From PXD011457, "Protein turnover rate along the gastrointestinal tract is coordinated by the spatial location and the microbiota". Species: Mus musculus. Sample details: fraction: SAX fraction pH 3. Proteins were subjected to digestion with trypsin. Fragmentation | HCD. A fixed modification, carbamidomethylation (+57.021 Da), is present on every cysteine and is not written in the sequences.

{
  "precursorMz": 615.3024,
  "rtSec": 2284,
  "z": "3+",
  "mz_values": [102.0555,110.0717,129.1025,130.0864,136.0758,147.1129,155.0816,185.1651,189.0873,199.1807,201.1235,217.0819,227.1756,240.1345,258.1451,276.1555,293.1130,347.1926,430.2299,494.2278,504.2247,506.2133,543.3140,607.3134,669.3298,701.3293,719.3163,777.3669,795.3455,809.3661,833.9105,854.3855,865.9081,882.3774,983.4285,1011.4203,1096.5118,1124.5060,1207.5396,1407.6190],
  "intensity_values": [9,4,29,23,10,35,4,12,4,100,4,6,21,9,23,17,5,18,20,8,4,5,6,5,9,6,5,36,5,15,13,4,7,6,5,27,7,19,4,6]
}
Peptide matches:
  ILSEMRSQYEIM[Oxidation]AEK [99%]
Formula: C78H130N20O27S2; Calculated mass: 1842.8856 Da; Explained intensity: 78%; Cleavages seen: 8 of 14; Source protein: Keratin, type I cytoskeletal 19 (Krt19, P19001); Residues: 251-265; Neutral mass: 1842.885 Da
Assigned peaks:
- 199.18: a2
- 777.37: y13-CH4SO 2+
- 147.11: y1
- 129.10: y1-H2O
- 130.09: y1-NH3
- 258.15: y2-H2O
- 227.18: b2
- 430.23: y4-CH4SO
- 347.19: y3
- 276.16: y2
- 809.37: y13 2+
- 833.91: y14-CH4SO 2+
- 136.08: immonium Y
- 669.33: y11-CH4SO 2+
- 102.06: immonium E
- 494.23: y4
- 865.91: y14 2+
- 217.08: int SE
- 701.33: y11 2+
- 543.31: y5-CH4SO
- 607.31: y5
- 293.11: int YE
- 201.12: int LS
- 189.09: int SE-CO
- 504.22: int SEMR